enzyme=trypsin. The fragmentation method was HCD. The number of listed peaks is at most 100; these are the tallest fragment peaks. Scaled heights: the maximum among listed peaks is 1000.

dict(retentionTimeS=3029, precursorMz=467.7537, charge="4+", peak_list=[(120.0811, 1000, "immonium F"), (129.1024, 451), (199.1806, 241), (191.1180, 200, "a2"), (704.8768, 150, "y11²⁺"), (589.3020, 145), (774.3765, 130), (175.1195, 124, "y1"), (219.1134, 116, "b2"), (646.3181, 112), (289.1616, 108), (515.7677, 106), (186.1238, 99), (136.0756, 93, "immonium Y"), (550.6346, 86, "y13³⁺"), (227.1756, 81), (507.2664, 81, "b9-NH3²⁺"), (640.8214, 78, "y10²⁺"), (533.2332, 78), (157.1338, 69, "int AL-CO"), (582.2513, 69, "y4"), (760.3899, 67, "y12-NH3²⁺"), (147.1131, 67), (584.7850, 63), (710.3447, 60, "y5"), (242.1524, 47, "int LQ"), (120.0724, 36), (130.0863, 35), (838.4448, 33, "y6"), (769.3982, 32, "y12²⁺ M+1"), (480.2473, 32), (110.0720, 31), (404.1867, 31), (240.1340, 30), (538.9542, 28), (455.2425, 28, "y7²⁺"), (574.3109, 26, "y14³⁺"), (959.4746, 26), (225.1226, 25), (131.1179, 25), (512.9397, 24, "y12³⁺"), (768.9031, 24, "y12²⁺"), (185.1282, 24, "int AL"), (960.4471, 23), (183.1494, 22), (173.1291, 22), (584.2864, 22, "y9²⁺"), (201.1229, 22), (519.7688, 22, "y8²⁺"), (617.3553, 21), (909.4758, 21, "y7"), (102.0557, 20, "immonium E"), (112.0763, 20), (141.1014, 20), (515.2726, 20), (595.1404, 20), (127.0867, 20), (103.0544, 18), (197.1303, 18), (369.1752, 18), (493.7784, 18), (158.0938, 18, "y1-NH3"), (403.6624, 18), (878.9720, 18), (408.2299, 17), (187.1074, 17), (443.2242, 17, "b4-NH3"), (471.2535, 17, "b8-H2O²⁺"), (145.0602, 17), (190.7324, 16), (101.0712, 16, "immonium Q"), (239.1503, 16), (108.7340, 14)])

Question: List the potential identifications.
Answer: FALQKLEEAKKDYER
Assignment confidence: 0.99

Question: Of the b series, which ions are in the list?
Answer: b2.

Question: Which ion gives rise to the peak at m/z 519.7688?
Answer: The peak at m/z 519.7688 is the ion y8²⁺, which here means the last 8 residues (EAKKDYER), charge 2+.